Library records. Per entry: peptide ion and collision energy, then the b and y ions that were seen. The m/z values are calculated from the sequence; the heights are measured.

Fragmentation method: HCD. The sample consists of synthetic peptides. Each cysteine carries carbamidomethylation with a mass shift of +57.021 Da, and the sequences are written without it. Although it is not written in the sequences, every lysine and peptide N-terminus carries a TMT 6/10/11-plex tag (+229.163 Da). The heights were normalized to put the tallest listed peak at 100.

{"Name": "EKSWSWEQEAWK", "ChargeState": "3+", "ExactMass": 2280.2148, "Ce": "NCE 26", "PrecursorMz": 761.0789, "mz": [376.276, 495.295, 538.811, 562.355, 631.850, 633.392, 696.372, 760.401, 762.435, 824.922, 860.441, 890.493, 953.480, 1019.536], "intensity": [5.00, 2.00, 2.00, 6.00, 3.00, 5.00, 8.00, 6.00, 100.00, 9.00, 7.00, 3.00, 2.00, 2.00], "ion": ["y1", "b4(2+)", "b5(2+)", "y2", "b6(2+)", "y3", "b7(2+)", "b8(2+)", "y4", "b9(2+)", "b10(2+)", "y5", "b11(2+)", "y6"]}

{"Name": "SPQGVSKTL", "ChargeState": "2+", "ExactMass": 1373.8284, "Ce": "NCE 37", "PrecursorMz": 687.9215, "mz": [317.202, 529.824, 542.314, 571.850, 590.407, 599.335, 622.374, 677.440, 698.403, 776.508, 785.435, 833.529, 961.588, 1058.641], "intensity": [100.00, 16.13, 12.90, 19.36, 9.68, 9.68, 16.13, 35.47, 19.36, 6.45, 6.45, 29.03, 6.45, 70.95], "ion": ["b1", "y8(2+)", "b3", "b7(2+)", "y3", "b4", "b8(2+)", "y4", "b5", "y5", "b6", "y6", "y7", "y8"]}

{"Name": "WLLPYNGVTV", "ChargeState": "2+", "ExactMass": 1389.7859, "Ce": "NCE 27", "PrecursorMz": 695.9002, "mz": [118.086, 219.134, 416.250, 529.334, 642.418, 749.383, 902.534, 1016.577, 1073.598, 1172.667], "intensity": [3.16, 76.82, 4.21, 10.52, 100.00, 8.42, 22.10, 15.79, 55.76, 50.51], "ion": ["y1", "y2", "b1", "b2", "b3", "y7", "b5", "b6", "b7", "b8"]}

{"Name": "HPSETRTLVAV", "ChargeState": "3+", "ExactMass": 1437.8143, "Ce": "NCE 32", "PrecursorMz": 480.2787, "mz": [118.086, 184.118, 189.123, 276.161, 367.229, 469.256, 519.780, 536.803, 576.322, 625.856, 661.375, 680.357, 759.472, 888.515, 975.547, 1072.600, 1151.637], "intensity": [32.01, 2.00, 31.01, 4.00, 48.00, 3.00, 12.00, 2.00, 75.00, 100.00, 60.99, 4.00, 4.00, 4.00, 5.00, 1.00, 1.00], "ion": ["y1", "b1(2+)", "y2", "b3(2+)", "b1", "b6(2+)", "b7(2+)", "y10(2+)", "b8(2+)", "b9(2+)", "b10(2+)", "b4", "y7", "y8", "y9", "y10", "b8"]}

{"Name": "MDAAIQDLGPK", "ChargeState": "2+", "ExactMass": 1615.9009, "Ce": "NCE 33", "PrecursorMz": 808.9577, "mz": [361.211, 376.276, 473.328, 476.238, 530.350, 547.275, 618.312, 643.434, 731.396, 758.461, 859.455, 886.520, 974.481, 999.604, 1070.641, 1087.566, 1141.678, 1144.587, 1256.705], "intensity": [29.42, 11.77, 70.61, 88.23, 76.46, 35.30, 64.70, 100.00, 52.93, 29.42, 17.65, 35.30, 94.14, 17.65, 11.77, 23.54, 23.54, 23.54, 11.77], "ion": ["b1", "y1", "y2", "b2", "y3", "b3", "b4", "y4", "b5", "y5", "b6", "y6", "b7", "y7", "y8", "b8", "y9", "b9", "y10"]}

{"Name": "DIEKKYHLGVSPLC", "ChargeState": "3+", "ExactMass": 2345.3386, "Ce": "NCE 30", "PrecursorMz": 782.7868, "mz": [179.048, 292.133, 345.197, 389.185, 458.281, 472.794, 476.217, 587.324, 651.423, 732.955, 745.391, 801.485, 858.027, 880.518, 882.450, 886.537, 936.072, 979.588, 1001.582, 1084.656], "intensity": [100.00, 23.53, 25.00, 98.49, 4.41, 4.41, 36.76, 5.88, 10.29, 16.17, 8.82, 55.85, 36.76, 2.94, 4.41, 45.59, 51.47, 48.53, 5.88, 23.53], "ion": ["y1", "y2", "b1", "y3", "b2", "b4(2+)", "y4", "b3", "b5(2+)", "b6(2+)", "y7", "b7(2+)", "b8(2+)", "y11(2+)", "y8", "b9(2+)", "b10(2+)", "b11(2+)", "y13(2+)", "b13(2+)"]}

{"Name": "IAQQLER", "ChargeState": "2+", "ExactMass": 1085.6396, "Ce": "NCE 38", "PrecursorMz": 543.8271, "mz": [175.119, 304.162, 343.254, 414.291, 417.246, 542.350, 545.304, 670.409, 673.363, 744.400, 783.493, 912.535], "intensity": [100.00, 6.00, 34.01, 29.00, 4.00, 39.99, 5.00, 41.99, 6.00, 31.01, 14.00, 15.00], "ion": ["y1", "y2", "b1", "b2", "y3", "b3", "y4", "b4", "y5", "y6", "b5", "b6"]}

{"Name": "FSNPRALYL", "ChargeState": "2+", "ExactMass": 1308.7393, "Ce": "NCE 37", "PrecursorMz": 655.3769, "mz": [132.102, 295.165, 377.239, 416.237, 451.756, 464.271, 508.298, 578.314, 589.830, 675.366, 732.440, 846.483, 933.515], "intensity": [5.00, 37.01, 27.00, 54.00, 12.00, 22.00, 23.00, 100.00, 29.00, 5.00, 31.01, 8.00, 34.01], "ion": ["y1", "y2", "b1", "b5(2+)", "b6(2+)", "b2", "b7(2+)", "b3", "b8(2+)", "b4", "y6", "y7", "y8"]}

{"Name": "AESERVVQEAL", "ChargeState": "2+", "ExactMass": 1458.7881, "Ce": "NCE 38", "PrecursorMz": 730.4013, "mz": [132.102, 203.139, 301.207, 332.182, 401.716, 430.250, 451.251, 460.240, 500.785, 517.282, 564.814, 629.335, 646.325, 664.854, 802.426, 814.478, 901.494, 943.521, 1000.562, 1030.553, 1128.621, 1159.595, 1257.664], "intensity": [17.00, 18.99, 26.00, 3.00, 48.00, 35.01, 11.00, 4.00, 18.01, 14.00, 33.01, 100.00, 20.00, 45.00, 3.00, 14.00, 2.00, 4.00, 5.00, 15.00, 3.00, 12.00, 3.00], "ion": ["y1", "y2", "b1", "y3", "b5(2+)", "b2", "b6(2+)", "y4", "b7(2+)", "b3", "b8(2+)", "b9(2+)", "b4", "b10(2+)", "b5", "y7", "b6", "y8", "b7", "y9", "b8", "y10", "b9"]}

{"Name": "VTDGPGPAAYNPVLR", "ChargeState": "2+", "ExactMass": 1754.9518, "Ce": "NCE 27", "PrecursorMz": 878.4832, "mz": [175.119, 288.203, 329.239, 430.286, 484.324, 545.313, 577.819, 598.367, 602.335, 699.387, 714.367, 756.409, 761.430, 832.468, 924.499, 995.536, 1000.557, 1057.579, 1154.632, 1158.599, 1211.653, 1272.642, 1326.680, 1427.728], "intensity": [13.00, 2.00, 27.00, 9.00, 6.00, 100.00, 1.00, 2.00, 11.00, 1.00, 1.00, 5.00, 2.00, 2.00, 3.00, 3.00, 3.00, 2.00, 4.00, 2.00, 30.00, 4.00, 2.00, 6.00], "ion": ["y1", "y2", "b1", "b2", "y4", "b3", "y11(2+)", "y5", "b4", "b5", "y14(2+)", "b6", "y6", "y7", "b8", "b9", "y9", "y10", "y11", "b10", "y12", "b11", "y13", "y14"]}